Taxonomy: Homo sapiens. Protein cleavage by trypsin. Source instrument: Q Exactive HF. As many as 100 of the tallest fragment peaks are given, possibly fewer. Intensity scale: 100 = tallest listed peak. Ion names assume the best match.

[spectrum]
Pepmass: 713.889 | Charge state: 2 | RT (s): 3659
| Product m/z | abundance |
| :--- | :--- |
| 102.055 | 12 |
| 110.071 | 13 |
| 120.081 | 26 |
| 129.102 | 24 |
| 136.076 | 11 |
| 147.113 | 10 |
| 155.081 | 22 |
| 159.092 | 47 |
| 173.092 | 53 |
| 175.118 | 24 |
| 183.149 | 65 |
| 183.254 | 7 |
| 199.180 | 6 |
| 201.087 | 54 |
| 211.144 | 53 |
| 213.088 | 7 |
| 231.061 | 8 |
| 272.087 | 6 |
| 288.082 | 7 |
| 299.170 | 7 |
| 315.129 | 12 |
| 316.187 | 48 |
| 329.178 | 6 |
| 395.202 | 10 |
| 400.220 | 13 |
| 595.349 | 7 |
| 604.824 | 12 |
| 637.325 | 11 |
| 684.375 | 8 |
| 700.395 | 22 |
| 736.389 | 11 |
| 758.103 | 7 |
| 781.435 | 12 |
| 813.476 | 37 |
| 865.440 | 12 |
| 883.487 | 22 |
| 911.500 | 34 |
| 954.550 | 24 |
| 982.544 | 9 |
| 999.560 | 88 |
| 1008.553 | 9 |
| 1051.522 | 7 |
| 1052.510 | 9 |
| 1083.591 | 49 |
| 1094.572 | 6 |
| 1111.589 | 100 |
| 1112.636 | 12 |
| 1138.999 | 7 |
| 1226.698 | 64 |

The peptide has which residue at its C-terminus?
Residue: serine (S).

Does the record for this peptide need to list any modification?
No.

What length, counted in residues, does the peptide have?
Number of residues: 13.

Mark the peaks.
y3 at 316.187; y6 at 700.395; y7 at 813.476; y8 at 999.560; y9 at 1112.636; y11 at 1226.698; b2 at 201.087; b4 at 315.129; b8 at 883.487; b9 at 982.544; b10 at 1111.589; b11++ at 604.824; b10-NH3 at 1094.572; a2 at 173.092; a9 at 954.550; a10 at 1083.591; int. PL-CO at 183.149; int. PL at 211.144; Imm-E at 102.055; Imm-W at 159.092

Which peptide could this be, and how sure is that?
AEGGLWLRVEPLS
P(correct): 99%

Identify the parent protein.
Cytochrome P450 4F2 (CYP4F2, P78329), residues 508 to 520; the same sequence is also encoded elsewhere (other genes: 1).

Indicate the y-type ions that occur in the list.
y3, y6, y7, y8, y9 and y11.

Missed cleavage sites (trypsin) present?
1 skipped, after R8.

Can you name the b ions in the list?
b2, b4, b8, b9, b10 and b11.